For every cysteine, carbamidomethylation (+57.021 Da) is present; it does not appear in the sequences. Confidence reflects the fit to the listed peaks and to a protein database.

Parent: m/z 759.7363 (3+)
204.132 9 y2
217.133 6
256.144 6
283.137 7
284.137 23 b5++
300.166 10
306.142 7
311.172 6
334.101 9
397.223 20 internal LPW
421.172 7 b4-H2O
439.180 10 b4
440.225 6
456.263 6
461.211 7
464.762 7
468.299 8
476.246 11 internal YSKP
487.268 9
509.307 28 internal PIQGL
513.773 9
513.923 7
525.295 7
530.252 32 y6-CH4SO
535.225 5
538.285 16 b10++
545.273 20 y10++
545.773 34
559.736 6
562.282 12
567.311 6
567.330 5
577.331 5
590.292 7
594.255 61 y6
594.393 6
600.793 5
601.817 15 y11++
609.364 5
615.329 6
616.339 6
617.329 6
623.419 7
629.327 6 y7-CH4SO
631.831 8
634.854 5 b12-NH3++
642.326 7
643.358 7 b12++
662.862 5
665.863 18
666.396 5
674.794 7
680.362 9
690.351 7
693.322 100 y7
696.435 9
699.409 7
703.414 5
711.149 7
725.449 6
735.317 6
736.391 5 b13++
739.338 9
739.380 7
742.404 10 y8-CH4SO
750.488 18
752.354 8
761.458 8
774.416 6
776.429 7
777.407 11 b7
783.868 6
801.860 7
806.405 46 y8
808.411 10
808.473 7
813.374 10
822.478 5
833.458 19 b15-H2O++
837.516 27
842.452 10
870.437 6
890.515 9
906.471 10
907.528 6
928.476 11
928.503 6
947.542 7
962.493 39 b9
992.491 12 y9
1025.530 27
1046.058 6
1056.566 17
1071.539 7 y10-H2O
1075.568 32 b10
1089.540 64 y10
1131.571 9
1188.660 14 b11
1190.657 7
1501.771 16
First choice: TSYSKPIQGLLPWLVGGEM[+15.9949]GK
Posterior probability: 0.99
Modified residues: oxidation on M19 | Calculated monoisotopic mass: 2276.1875 Da | Mass error: -0.2 ppm | Explained intensity: 50% | Backbone bonds with an ion: 11 of 20 | Precursor neutral mass: 2276.187 Da

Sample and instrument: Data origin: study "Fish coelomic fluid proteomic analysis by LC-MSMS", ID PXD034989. The proteins underwent trypsin digestion. Measured on timsTOF Pro.